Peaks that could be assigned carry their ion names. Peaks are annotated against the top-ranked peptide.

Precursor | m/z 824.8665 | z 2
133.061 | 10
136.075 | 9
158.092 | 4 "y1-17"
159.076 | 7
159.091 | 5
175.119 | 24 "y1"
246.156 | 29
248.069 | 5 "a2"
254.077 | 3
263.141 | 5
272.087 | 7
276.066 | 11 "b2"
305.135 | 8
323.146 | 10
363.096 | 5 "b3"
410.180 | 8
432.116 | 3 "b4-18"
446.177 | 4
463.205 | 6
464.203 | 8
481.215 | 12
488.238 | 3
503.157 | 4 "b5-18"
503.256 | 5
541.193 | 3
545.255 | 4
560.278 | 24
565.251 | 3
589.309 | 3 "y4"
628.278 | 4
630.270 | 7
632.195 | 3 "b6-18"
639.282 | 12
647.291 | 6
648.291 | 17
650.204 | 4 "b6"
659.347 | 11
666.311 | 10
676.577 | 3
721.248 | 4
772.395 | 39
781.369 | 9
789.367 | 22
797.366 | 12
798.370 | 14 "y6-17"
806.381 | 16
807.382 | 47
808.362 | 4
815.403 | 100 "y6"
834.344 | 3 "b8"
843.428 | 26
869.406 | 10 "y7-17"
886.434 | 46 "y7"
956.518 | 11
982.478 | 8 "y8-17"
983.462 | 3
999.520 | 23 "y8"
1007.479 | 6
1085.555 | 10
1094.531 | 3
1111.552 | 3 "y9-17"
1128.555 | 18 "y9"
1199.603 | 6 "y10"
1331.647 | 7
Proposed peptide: DC[+57.0215]SSAELAPEEK[+43.0058]NR
Confidence: 85%
Formula: C64H105N21O28S
Monoisotopic mass: 1647.7159 Da
Mass error: +1.6 ppm
Explained intensity: 39%
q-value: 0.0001
Source protein: dITP/XTP pyrophosphatase (PA0387, Q9I6A8)
Position in protein: 167-180
Species: Pseudomonas aeruginosa
Order taken from the database: D1-C2, P9-E10, E11-N13

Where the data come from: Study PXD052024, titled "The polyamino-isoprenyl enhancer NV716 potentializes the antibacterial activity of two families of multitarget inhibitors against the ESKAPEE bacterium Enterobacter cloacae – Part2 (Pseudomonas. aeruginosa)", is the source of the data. The sample was taken from Pseudomonas aeruginosa BWHPSA046. Protease used: trypsin. The mass spectrometer was Q Exactive Plus. Where isotope peaks gave a fragment's charge, it was converted to its singly charged m/z.